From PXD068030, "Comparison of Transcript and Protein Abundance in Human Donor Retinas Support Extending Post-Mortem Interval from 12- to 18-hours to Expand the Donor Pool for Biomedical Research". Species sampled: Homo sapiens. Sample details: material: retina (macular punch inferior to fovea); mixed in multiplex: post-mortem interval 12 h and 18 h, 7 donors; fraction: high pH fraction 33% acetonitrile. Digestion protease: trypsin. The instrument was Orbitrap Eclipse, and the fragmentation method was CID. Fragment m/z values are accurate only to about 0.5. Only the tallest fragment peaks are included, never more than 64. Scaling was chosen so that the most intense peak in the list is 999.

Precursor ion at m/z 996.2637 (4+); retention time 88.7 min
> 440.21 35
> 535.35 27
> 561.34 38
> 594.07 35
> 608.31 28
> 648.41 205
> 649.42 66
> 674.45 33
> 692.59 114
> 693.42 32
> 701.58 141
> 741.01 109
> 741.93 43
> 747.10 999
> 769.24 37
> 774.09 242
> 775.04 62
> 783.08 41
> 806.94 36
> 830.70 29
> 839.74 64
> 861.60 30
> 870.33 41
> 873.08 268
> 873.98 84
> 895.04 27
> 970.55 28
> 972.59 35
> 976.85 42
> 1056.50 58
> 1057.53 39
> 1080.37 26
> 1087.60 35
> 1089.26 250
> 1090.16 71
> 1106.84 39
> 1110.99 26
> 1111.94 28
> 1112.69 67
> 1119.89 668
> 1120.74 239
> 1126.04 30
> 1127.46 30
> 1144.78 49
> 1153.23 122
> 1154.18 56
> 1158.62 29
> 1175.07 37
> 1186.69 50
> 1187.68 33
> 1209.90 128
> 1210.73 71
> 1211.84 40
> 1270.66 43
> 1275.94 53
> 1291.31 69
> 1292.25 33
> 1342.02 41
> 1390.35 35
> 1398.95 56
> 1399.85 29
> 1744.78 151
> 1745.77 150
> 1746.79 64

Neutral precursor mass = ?
3981.026 Da [(m/z − 1.00728) × 4].

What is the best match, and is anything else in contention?
[TMTpro]-MVIPGGIDVNTYLQK[TMTpro]PSQGM[Oxidation]TAADDFFQGTR (firm)

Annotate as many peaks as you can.
608.31,y5
870.33,y7
1056.50,y9
1127.46,y10
1744.78,y16
873.08,y16++
1089.26,y17++
1153.23,y18++
1209.90,y19++
1291.31,y20++
1398.95,y22++
535.35,b2
648.41,b3
972.59,b7
1087.60,b8
1186.69,b9
701.58,b11++
1119.89,b15++
747.10,b15+++
1275.94,b18++
649.42,b3 M+1
1057.53,y9 M+1
1187.68,b9 M+1
1745.77,y16 M+1

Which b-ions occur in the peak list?
b2, b3, b7, b8, b9, b11, b15 and b18.

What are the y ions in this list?
y5, y7, y9, y10, y16, y17, y18, y19, y20 and y22.

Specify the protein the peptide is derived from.
Dihydropyrimidinase-related protein 1 (CRMP1, Q14194), residues 64 to 94.